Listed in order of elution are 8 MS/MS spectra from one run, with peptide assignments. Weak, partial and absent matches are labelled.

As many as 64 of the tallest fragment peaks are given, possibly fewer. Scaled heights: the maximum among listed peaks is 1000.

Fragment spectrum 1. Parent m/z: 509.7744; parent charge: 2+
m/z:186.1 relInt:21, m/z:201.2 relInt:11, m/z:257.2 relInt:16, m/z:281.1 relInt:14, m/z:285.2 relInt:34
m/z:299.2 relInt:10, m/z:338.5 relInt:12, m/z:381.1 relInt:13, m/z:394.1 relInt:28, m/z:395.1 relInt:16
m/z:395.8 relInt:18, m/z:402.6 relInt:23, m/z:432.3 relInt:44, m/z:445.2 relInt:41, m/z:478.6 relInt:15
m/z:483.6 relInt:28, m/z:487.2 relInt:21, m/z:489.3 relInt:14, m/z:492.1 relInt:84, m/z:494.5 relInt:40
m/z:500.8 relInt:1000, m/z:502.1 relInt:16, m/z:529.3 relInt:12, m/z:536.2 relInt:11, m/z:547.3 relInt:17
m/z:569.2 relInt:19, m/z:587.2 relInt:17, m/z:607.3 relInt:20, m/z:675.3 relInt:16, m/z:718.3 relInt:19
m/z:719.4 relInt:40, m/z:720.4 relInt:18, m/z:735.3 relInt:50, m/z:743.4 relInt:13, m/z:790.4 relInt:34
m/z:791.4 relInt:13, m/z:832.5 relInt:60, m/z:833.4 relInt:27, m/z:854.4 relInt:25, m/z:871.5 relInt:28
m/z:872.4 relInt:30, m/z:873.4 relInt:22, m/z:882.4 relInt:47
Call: EVDKDTALK
Estimated probability: 95%
Annotation: y4 = 432.3, y8 2+ = 445.2, p-H2O 2+ = 500.8, y7 = 790.4, y7 M+1 = 791.4, b8-H2O = 854.4, y8-H2O = 871.5

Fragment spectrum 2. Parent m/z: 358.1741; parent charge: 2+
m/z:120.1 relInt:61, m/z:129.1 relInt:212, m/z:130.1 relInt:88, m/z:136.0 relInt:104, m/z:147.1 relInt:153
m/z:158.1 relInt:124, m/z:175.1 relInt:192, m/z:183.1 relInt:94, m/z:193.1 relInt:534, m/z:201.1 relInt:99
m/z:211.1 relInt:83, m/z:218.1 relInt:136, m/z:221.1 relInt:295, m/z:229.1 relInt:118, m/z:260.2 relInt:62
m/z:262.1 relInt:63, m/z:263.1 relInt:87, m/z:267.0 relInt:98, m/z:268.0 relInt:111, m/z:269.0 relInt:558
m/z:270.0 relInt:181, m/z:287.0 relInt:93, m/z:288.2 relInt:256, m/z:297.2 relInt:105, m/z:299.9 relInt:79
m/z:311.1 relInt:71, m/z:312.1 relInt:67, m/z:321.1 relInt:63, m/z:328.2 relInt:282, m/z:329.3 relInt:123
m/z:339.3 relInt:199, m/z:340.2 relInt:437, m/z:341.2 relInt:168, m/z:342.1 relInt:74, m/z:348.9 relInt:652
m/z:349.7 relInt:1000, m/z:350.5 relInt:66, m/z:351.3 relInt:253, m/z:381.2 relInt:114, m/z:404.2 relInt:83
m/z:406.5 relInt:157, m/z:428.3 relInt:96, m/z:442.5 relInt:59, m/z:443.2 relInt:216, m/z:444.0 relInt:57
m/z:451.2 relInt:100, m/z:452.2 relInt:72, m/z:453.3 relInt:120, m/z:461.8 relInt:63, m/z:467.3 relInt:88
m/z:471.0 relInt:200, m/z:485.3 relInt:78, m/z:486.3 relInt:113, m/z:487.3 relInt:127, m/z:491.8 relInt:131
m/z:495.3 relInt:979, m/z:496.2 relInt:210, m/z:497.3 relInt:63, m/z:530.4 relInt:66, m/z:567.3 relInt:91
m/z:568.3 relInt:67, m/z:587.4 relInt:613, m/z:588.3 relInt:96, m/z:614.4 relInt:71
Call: no reliable match

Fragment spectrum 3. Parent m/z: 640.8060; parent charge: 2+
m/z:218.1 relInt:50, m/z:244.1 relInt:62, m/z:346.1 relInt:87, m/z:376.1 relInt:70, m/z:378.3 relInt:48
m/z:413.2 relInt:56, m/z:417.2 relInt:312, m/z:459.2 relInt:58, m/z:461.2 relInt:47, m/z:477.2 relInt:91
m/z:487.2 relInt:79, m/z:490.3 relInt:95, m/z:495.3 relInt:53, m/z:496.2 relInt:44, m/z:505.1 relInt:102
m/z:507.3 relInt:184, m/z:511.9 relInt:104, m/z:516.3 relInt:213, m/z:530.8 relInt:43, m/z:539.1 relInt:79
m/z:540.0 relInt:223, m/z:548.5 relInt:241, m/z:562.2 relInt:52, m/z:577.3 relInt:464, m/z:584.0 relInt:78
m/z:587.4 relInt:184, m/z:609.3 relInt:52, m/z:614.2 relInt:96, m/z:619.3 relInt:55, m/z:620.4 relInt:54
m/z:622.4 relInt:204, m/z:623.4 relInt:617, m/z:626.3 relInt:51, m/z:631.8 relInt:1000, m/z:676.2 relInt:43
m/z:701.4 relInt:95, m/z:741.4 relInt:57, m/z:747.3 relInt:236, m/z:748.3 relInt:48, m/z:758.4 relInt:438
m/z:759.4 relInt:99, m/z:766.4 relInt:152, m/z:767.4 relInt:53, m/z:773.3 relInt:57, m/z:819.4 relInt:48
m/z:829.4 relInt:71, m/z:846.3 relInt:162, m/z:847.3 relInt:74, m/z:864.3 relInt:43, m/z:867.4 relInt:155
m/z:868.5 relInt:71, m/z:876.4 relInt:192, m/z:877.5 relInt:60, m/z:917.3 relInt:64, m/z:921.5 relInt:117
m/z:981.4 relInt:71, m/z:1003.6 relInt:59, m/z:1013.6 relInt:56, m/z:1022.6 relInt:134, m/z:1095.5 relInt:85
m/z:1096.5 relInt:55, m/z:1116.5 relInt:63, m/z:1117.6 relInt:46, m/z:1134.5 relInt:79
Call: EETYGNAVAQAK
Estimated probability: 90%
Annotation: y2 = 218.1, y3 = 346.1, y4 = 417.2, a4 = 495.3, b4-H2O = 505.1, y10 2+ = 511.9, y5 = 516.3, b5-H2O = 562.2, y6 = 587.4, p-H2O 2+ = 631.8, b6-H2O = 676.2, y7 = 701.4, y8-NH3 = 741.4, b7-H2O = 747.3, y8 = 758.4, y8 M+1 = 759.4, b8-H2O = 846.3, b8 = 864.3, b9-H2O = 917.3, y9 = 921.5, y10 = 1022.6, b11-H2O = 1116.5

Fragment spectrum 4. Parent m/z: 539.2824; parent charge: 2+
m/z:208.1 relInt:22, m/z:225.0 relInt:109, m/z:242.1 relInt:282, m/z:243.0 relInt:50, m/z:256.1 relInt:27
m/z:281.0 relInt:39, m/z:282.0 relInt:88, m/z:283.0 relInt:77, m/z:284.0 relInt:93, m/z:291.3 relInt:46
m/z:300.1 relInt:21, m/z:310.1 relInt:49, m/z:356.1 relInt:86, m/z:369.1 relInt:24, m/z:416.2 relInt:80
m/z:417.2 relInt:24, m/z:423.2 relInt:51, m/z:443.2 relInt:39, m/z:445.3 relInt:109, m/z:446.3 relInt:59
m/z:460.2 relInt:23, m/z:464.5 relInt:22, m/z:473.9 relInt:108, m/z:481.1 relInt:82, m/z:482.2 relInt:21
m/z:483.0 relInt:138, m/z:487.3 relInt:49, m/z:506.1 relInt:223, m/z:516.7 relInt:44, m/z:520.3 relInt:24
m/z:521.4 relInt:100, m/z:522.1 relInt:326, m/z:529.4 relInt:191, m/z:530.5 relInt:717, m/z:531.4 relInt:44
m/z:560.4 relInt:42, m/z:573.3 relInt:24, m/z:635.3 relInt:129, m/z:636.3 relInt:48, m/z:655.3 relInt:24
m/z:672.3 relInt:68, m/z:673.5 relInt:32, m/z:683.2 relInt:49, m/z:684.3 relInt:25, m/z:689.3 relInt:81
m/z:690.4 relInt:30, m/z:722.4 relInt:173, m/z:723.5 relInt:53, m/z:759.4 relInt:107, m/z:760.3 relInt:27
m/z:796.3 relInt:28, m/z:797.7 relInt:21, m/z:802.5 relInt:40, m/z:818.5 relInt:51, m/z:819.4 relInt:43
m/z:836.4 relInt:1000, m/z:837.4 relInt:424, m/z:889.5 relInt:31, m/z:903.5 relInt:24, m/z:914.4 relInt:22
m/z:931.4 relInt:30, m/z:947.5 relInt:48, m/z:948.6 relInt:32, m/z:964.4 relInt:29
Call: IQNSPDLYK
Estimated probability: 98%
Annotation: b2-NH3 = 225.0, b2 = 242.1, y2 = 310.1, b3 = 356.1, y3 = 423.2, b4 = 443.2, y8-H2O 2+ = 473.9, y8 2+ = 483.0, y4-H2O = 520.3, p-H2O 2+ = 530.5, y5 = 635.3, y5 M+1 = 636.3, b6 = 655.3, y6 = 722.4, y6 M+1 = 723.5, y7 = 836.4, y7 M+1 = 837.4, b8-NH3 = 914.4, b8 = 931.4, y8-NH3 = 947.5, y8-NH3 M+1 = 948.6, y8 = 964.4

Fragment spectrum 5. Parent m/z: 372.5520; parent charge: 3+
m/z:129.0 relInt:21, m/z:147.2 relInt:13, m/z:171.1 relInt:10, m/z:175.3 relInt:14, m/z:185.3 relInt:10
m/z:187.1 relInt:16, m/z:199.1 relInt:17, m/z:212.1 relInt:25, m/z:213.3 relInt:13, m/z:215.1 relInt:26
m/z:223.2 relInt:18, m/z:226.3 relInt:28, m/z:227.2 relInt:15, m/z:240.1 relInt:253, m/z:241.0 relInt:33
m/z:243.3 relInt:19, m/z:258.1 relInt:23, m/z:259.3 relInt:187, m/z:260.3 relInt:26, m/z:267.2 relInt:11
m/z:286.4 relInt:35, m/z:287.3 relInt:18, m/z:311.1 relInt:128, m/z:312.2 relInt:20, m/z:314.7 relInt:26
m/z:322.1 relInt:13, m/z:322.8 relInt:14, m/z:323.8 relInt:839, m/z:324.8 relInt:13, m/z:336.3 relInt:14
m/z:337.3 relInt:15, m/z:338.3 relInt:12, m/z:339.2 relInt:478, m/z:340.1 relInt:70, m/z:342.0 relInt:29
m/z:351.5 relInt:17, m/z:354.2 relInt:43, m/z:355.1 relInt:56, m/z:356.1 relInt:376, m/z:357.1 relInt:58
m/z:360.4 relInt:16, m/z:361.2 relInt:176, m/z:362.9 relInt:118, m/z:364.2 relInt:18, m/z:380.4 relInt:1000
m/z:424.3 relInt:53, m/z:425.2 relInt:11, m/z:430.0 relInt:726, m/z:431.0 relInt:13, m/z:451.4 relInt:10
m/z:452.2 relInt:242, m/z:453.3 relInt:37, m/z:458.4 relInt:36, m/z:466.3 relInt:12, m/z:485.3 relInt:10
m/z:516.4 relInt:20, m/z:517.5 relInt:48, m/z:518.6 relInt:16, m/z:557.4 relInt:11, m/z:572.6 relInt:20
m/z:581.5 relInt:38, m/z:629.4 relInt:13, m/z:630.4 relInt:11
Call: no reliable match

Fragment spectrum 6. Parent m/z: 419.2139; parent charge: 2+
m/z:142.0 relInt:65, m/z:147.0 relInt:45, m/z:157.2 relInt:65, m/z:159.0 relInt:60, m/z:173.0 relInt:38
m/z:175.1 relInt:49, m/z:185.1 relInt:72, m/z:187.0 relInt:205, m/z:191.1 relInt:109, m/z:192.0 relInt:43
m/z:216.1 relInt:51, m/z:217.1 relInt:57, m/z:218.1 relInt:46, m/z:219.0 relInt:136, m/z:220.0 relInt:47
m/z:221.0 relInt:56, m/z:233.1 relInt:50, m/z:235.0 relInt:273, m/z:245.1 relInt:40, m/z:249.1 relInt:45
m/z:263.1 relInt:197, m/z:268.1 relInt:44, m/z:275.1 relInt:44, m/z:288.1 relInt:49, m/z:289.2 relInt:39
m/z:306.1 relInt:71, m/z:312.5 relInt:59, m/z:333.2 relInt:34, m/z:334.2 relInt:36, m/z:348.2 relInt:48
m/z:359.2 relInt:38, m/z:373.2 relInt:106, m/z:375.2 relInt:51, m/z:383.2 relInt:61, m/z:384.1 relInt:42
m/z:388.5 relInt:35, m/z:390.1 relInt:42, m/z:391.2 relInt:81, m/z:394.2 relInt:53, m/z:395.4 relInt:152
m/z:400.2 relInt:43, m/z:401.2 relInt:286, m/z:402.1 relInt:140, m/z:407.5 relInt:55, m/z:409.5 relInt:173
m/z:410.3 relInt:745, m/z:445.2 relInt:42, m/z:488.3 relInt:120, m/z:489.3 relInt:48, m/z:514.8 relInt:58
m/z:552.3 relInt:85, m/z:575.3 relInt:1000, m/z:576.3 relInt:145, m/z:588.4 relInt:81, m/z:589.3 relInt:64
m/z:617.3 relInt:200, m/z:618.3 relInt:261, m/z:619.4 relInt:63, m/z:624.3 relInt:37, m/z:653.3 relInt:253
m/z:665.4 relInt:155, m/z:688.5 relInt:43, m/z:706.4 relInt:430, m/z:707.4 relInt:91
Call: MMSLVEK
Estimated probability: 75%
Annotation: y1 = 147.0, a2 = 235.0, b2-H2O = 245.1, b2 = 263.1, y3 = 375.2, p-H2O 2+ = 410.3, b4-H2O = 445.2, y4 = 488.3, y4 M+1 = 489.3, y5 = 575.3, y5 M+1 = 576.3, y6 = 706.4, y6 M+1 = 707.4

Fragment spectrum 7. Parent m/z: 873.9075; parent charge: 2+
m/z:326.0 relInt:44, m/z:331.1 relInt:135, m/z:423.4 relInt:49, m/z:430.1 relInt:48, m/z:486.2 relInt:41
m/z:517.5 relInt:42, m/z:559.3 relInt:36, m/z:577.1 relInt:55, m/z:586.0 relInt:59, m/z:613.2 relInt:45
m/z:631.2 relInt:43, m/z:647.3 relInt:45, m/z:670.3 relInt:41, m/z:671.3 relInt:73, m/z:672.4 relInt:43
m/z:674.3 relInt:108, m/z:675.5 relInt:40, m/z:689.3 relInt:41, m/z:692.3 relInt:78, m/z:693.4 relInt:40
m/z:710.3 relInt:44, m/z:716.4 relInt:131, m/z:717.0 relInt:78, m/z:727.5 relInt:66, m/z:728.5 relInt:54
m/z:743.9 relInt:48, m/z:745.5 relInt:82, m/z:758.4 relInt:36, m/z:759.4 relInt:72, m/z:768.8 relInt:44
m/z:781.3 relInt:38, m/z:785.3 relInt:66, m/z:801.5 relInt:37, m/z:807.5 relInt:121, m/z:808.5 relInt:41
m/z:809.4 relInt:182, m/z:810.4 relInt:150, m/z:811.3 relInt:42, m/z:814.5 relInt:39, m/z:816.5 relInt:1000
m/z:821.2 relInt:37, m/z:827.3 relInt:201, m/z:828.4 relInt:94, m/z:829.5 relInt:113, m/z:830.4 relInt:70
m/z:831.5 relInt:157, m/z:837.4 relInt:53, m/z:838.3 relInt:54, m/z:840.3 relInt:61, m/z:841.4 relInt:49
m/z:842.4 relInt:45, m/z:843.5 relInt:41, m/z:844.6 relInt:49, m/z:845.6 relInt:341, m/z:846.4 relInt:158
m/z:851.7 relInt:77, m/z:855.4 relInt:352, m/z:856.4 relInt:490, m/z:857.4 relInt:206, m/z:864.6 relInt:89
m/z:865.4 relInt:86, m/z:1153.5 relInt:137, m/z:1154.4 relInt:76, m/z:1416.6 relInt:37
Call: DAETC[Carbamidomethyl]PIDTNLADRR
Estimated probability: 95%
Annotation: y2 = 331.1, y7 2+ = 423.4, y4 = 517.5, b5-H2O = 559.3, y10 2+ = 586.0, b6 = 674.3, b6 M+1 = 675.5, y12 2+ = 716.4, y6-NH3 = 727.5, a7 = 759.4, y14-H2O 2+ = 807.5, y14 2+ = 816.5, y7 = 845.6, y7 M+1 = 846.4, p-H2O 2+ = 864.6, y10-NH3 = 1153.5, y10-NH3 M+1 = 1154.4, b13 = 1416.6

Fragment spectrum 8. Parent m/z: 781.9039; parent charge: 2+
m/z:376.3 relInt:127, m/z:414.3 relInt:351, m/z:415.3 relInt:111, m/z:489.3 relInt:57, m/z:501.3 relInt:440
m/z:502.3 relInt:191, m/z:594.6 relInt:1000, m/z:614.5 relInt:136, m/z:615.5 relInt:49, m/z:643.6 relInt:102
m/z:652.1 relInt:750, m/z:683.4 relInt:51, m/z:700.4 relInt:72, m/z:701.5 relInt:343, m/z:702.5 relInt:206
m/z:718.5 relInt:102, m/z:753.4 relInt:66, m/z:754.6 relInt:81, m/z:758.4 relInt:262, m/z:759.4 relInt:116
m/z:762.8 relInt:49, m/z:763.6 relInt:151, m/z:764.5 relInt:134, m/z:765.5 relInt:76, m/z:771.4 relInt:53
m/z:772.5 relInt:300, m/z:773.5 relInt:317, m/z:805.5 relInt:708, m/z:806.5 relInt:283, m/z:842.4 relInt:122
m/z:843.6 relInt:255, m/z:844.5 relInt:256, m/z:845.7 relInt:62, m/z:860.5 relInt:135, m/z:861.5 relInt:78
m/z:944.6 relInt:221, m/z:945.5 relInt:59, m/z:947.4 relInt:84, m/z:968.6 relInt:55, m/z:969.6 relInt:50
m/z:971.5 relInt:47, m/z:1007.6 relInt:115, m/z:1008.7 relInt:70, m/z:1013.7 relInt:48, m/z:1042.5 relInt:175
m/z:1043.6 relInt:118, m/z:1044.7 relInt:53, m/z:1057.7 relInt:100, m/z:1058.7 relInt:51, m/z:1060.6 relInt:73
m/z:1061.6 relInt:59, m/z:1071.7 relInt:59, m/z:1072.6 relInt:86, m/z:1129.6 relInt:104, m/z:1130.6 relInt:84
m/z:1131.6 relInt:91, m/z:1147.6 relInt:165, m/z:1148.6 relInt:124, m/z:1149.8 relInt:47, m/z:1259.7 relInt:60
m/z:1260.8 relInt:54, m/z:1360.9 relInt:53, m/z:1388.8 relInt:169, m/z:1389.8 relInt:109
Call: MEDLLRPIYQER
Estimated probability: 98%
Annotation: b3 = 376.3, y3-H2O = 414.3, b4 = 489.3, y9 2+ = 594.6, y10 2+ = 652.1, b6 = 758.4, b6 M+1 = 759.4, y6 = 805.5, y6 M+1 = 806.5, y7-NH3 = 944.6, y7-NH3 M+1 = 945.5, b8 = 968.6, y8-NH3 = 1057.7, y8-NH3 M+1 = 1058.7, b9 = 1131.6, b10 = 1259.7, b10 M+1 = 1260.8, a11 = 1360.9, b11 = 1388.8, b11 M+1 = 1389.8

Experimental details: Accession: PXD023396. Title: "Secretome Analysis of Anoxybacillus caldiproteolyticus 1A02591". This one is from Thermaerobacillus caldiproteolyticus. Conditions of this sample: strain: 1A02591; material: culture supernatant (secretome); medium: casein medium (0.3% casein, 0.2% yeast extract, artificial seawater, pH 7.5); time: 12 h growth at 55°C; extract: TCA/acetone precipitated proteins, trypsin digest; genome: JAEILW000000000. The peptides result from digestion with trypsin. Tandem mass spectra were obtained on LTQ Orbitrap Elite by means of CID fragmentation. Fragment m/z values are accurate only to about 0.5.